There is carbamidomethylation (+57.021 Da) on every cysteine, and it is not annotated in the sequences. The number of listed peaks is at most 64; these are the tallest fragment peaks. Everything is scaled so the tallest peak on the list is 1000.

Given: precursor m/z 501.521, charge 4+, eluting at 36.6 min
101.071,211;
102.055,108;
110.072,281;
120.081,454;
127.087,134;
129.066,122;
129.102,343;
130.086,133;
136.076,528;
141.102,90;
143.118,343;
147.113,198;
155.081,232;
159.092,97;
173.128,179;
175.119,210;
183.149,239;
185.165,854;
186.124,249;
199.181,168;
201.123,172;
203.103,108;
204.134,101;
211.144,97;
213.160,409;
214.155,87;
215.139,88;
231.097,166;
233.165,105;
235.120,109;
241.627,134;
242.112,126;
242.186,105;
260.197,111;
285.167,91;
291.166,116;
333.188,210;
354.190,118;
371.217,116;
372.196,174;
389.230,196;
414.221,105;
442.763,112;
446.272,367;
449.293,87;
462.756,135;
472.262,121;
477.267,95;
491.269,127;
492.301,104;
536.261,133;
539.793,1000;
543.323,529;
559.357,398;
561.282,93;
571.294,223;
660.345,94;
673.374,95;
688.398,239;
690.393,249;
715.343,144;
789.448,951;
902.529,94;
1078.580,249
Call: RGASQASGPLPGPHFPLTGR
Confidence in the match: 0.99
Modifications: none; Elemental formula: C88H139N29O25; Theoretical neutral mass: 2002.0497 Da; Explained intensity: 38%; Protein: Thyroid receptor-interacting protein 6 (Trip6, Q9Z1Y4); Taxon: Mus musculus; Order taken from the database: R1-A3, Q5-A6, P9-L10, P13-H14, T18-G19
Annotated peaks: 101.071 imm(Q); 110.072 imm(H); 120.081 imm(F); 175.119 y1+; 241.627 b5-H2O++; 242.112 int(SGP); 285.167 b3+; 333.188 y3+; 354.190 b4-H2O+; 372.196 b4+; 446.272 y4+; 462.756 y8++; 491.269 y9++; 536.261 int(PGPHF); 539.793 y10++; 543.323 y5+; 571.294 b6+; 673.374 y13++; 690.393 y6+; 715.343 b8+; 1078.580 y10+
Probably co-isolated: VLTEIIASR [z=2] - 213.160 b2+; 559.357 y5+; 688.398 y6+; 789.448 y7+; 902.529 y8+

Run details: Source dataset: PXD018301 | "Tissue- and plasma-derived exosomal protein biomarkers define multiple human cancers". The study's record names Homo sapiens and Mus musculus. Sample details: strain: 4T1 (breast cancer cell line); material: exosomes from cell culture supernatant; extract: sequential ultracentrifugation, tryptic digest. Peptides were generated by digestion with trypsin. Fragmentation = HCD.